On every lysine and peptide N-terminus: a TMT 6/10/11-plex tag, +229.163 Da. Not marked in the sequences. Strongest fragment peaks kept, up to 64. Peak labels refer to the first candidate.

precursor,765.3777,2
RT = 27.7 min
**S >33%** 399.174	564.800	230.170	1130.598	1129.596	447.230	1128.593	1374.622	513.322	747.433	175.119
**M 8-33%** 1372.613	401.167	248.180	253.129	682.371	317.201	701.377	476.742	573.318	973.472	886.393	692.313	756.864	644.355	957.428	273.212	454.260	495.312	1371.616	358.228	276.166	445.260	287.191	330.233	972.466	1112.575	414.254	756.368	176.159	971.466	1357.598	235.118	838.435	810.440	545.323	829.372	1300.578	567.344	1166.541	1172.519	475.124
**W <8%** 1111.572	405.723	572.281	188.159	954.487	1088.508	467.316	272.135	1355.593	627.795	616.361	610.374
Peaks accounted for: y1 +R = 175.119 | y2 +T = 276.166 | y4 +GN = 447.230 | y7 +GGM = 692.313 | y8 +H = 829.372 | y9 +G = 886.393 | y10 +A = 957.428 | y12 +SQ = 1172.519 | b1 +G = 287.191 | b2 +A = 358.228 | b3 +S = 445.260 | b4 +Q = 573.318 | b5 +A = 644.355 | b6 +G = 701.377 | b7 +H = 838.435 | b9++ +GG = 476.742 | b12++ +MGN = 627.795 | a2 = 330.233 | a4 = 545.323 | a5 = 616.361 | a7 = 810.440 | prec-H2O++ = 756.368 | prec-NH3++ = 756.864 | whole tag = 230.170
Ranked matches: {"GASQAGHGGMGNTR": 0.99}
Chemical formula: C57[13C]4H101N22[15N]O21S
Precursor mass error: +2.7 ppm
Explained intensity: 33%
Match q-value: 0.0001
Source protein: GH21596p (Dmel\CG5023, Q9I7J0)
Species: Drosophila melanogaster
Measured neutral mass: 1528.741 Da
Order taken from the database: G11-N12

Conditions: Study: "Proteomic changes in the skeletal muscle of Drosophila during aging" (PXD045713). Origin (species): Drosophila melanogaster. Experimental condition: run type: fraction series; strain: w1118; material: thorax (skeletal muscle), male; mixed conditions: age 1 week and 8 weeks; fraction: 6. Enzyme: trypsin. The spectra come from Orbitrap Fusion, and fragmentation was by HCD.